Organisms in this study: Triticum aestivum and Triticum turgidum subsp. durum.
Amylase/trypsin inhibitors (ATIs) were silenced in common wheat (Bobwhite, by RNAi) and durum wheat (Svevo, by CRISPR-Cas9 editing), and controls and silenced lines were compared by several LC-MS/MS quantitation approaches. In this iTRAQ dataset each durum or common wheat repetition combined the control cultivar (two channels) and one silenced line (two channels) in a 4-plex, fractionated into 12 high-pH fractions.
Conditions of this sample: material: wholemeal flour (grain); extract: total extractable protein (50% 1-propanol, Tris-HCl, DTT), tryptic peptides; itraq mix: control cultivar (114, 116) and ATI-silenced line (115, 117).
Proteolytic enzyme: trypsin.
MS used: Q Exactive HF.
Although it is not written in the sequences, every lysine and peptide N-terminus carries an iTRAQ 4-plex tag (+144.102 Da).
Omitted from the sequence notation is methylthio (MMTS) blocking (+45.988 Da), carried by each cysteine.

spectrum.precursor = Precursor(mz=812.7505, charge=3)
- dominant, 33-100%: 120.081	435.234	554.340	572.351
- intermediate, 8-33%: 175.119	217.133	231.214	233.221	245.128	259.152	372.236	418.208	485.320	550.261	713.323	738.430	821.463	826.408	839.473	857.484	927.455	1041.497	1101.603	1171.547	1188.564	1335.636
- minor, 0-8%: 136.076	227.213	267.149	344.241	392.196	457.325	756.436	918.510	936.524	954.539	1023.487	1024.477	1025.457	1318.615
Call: NLLSPSTPFFFNTLYDPYR, very strong, 99%
PTMs: only the fixed ones
Chemical formula: C114[13C]3H166N25[15N]O31
Precursor mass error: +0.5 ppm
Share of listed intensity explained: 91%
Bond coverage: 16 of 18
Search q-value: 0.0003
Identified fragments:
  120.081 immonium F
  136.076 immonium Y
  175.119 y1
  217.133 PF-CO internal
  245.128 PF internal
  259.152 b1
  344.241 a2
  372.236 b2
  392.196 PFF internal
  418.208 y3-NH3
  435.234 y3
  457.325 a3
  485.320 b3
  550.261 y4
  554.340 b4-H2O
  572.351 b4
  713.323 y5
  738.430 b6-H2O
  756.436 b6
  826.408 y6
  839.473 b7-H2O
  857.484 b7
  927.455 y7
  936.524 b8-H2O
  954.539 b8
  1023.487 y8-H2O
  1024.477 y8-NH3
  1041.497 y8
  1101.603 b9
  1171.547 y9-NH3
  1188.564 y9
  1318.615 y10-NH3
  1335.636 y10